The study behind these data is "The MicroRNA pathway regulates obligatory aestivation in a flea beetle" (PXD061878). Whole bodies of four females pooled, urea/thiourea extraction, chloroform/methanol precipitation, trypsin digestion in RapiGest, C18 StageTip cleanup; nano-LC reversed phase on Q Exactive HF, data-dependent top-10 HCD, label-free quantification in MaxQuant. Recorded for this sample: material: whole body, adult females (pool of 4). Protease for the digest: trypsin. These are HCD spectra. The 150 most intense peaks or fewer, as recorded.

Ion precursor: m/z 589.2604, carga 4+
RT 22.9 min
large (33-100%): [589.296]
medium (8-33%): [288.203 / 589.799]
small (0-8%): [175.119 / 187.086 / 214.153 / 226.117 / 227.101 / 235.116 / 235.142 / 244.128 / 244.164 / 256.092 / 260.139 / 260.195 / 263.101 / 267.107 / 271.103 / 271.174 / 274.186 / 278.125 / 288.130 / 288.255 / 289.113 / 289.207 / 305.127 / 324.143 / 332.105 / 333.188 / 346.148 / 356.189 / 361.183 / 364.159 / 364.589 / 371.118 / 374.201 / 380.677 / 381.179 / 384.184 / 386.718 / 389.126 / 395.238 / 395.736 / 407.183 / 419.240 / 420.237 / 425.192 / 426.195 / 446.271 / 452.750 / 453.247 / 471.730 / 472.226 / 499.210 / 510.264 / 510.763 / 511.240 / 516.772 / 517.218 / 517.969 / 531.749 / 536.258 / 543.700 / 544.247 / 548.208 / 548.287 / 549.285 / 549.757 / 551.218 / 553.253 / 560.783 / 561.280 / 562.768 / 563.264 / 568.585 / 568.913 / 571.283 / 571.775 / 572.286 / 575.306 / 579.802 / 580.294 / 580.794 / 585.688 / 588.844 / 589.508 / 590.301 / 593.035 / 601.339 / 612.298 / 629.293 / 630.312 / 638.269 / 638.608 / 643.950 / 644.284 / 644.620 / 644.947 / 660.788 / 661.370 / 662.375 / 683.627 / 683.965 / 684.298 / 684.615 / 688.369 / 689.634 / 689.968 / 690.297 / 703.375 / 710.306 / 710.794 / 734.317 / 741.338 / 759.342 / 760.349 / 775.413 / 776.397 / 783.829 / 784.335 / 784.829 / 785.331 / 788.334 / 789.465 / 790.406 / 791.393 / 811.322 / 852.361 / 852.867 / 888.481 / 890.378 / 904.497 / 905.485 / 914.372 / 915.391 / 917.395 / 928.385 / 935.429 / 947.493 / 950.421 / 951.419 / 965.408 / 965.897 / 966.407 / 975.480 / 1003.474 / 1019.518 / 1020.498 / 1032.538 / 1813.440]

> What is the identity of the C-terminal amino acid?
R, arginine.

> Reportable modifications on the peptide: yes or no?
Yes, the peptide has carbamidomethylation on C9 and carbamidomethylation on C12.

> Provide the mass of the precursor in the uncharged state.
Computed: 2353.012 Da. Method: (m/z − 1.00728) × 4.

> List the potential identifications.
TWHPEHFTC(+57.02)AHC(+57.02)SQELGTR
Estimated confidence: almost certain

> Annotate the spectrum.
175.119 [y1]; 260.139 [a2]; 288.130 [b2]; 333.188 [y3]; 346.148 [int HPE-H2O]; 364.159 [int HPE]; 407.183 [b3-H2O]; 425.192 [b3]; 426.195 [b3 isotope]; 446.271 [y4]; 544.247 [y9++]; 551.218 [b13+++]; 568.585 [y14+++]; 575.306 [y5]; 643.950 [y16+++]; 644.284 [y16+++ isotope]; 644.620 [y16+++ 2nd isotope]; 689.634 [y17+++]; 689.968 [y17+++ isotope]; 690.297 [y17+++ 2nd isotope]; 703.375 [y6]; 710.306 [y12++]; 760.349 [a6]; 783.829 [y13++]; 784.335 [y13++ isotope]; 788.334 [b6]; 790.406 [y7]; 852.361 [y14++]; 852.867 [y14++ isotope]; 917.395 [b7-H2O]; 935.429 [b7]; 950.421 [y8]; 951.419 [y8 isotope]; 965.408 [y16++]
Likely co-fragmented peptide: GTDDKLEMIR (2+, m/z 589.30): 288.203 [y2]; 389.126 [b4]; 419.240 [y3]; 548.287 [y4]; 661.370 [y5]; 789.465 [y6]; 1003.474 [b9]; 1019.518 [y8]